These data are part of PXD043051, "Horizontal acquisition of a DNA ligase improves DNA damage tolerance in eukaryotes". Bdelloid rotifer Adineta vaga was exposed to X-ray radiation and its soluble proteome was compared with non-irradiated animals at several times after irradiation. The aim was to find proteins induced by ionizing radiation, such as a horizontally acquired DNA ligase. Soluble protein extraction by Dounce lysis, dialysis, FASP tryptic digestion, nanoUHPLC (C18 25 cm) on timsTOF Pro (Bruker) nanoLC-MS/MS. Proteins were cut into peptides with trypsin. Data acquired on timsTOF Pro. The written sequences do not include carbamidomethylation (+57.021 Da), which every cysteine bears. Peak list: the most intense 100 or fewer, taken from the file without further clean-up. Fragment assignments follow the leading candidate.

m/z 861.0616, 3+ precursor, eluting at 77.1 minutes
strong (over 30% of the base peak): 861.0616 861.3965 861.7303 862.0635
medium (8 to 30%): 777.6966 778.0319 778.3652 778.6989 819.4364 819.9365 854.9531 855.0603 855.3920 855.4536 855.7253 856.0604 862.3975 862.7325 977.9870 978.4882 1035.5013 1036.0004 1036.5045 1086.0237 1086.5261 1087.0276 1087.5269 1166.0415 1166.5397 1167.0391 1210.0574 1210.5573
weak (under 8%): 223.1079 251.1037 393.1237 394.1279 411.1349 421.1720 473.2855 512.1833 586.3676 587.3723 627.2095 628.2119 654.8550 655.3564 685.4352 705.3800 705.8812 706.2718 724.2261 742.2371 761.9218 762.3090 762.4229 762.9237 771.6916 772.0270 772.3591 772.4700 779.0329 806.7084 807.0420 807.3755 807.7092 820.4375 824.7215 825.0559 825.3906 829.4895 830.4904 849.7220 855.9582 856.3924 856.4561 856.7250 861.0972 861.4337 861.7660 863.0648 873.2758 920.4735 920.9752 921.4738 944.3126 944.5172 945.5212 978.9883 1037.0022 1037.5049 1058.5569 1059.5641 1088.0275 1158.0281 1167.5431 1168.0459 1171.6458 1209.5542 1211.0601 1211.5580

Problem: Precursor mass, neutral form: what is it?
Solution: Neutral mass: 2580.163 Da; formula: (m/z − 1.00728) × 3.

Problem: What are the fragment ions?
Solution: a_2 223.1079 | b_2 251.1037 | b_3-18 393.1237 | b_3-18 isotope 394.1279 | b_3 411.1349 | y_4 473.2855 | b_4 512.1833 | y_5 586.3676 | y_5 isotope 587.3723 | b_5 627.2095 | b_5 isotope 628.2119 | y_12^2 654.8550 | y_12^2 isotope 655.3564 | y_6 685.4352 | y_13^2 705.3800 | y_13^2 isotope 705.8812 | b_6-18 724.2261 | b_6 742.2371 | y_14^2 761.9218 | b_13^2 762.3090 | y_14^2 isotope 762.4229 | y_14^2 2nd isotope 762.9237 | y_7 772.4700 | y_21^3 777.6966 | y_21^3 isotope 778.0319 | y_21^3 2nd isotope 778.3652 | y_21^3 3rd isotope 778.6989 | y_22^3 806.7084 | y_22^3 isotope 807.0420 | y_22^3 2nd isotope 807.3755 | y_22^3 3rd isotope 807.7092 | y_15^2 819.4364 | y_15^2 isotope 819.9365 | y_15^2 2nd isotope 820.4375 | y_8 829.4895 | y_8 isotope 830.4904 | y_16^2 854.9531 | prec-18^3 855.0603 | prec-18^3 isotope 855.3920 | y_16^2 isotope 855.4536 | prec-18^3 2nd isotope 855.7253 | y_16^2 2nd isotope 855.9582 | prec-18^3 3rd isotope 856.0604 | y_16^2 3rd isotope 856.4561 | prec^3 861.0616 | prec^3 isotope 861.3965 | prec^3 2nd isotope 861.7303 | prec^3 3rd isotope 862.0635 | b_7 873.2758 | y_17^2 920.4735 | y_17^2 isotope 920.9752 | y_17^2 2nd isotope 921.4738 | b_8 944.3126 | y_9 944.5172 | y_9 isotope 945.5212 | y_18^2 977.9870 | y_18^2 isotope 978.4882 | y_18^2 2nd isotope 978.9883 | y_19^2 1035.5013 | y_19^2 isotope 1036.0004 | y_19^2 2nd isotope 1036.5045 | y_19^2 3rd isotope 1037.0022 | y_10 1058.5569 | y_10 isotope 1059.5641 | y_20^2 1086.0237 | y_20^2 isotope 1086.5261 | y_20^2 2nd isotope 1087.0276 | y_20^2 3rd isotope 1087.5269 | y_21^2 1166.0415 | y_21^2 isotope 1166.5397 | y_21^2 2nd isotope 1167.0391 | y_21^2 3rd isotope 1167.5431 | y_11 1171.6458 | y_22^2 1209.5542 | y_22^2 isotope 1210.0574 | y_22^2 2nd isotope 1210.5573 | y_22^2 3rd isotope 1211.0601

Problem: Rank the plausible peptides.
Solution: YSCTDDMADLTHLNDGSVLANLR (secure)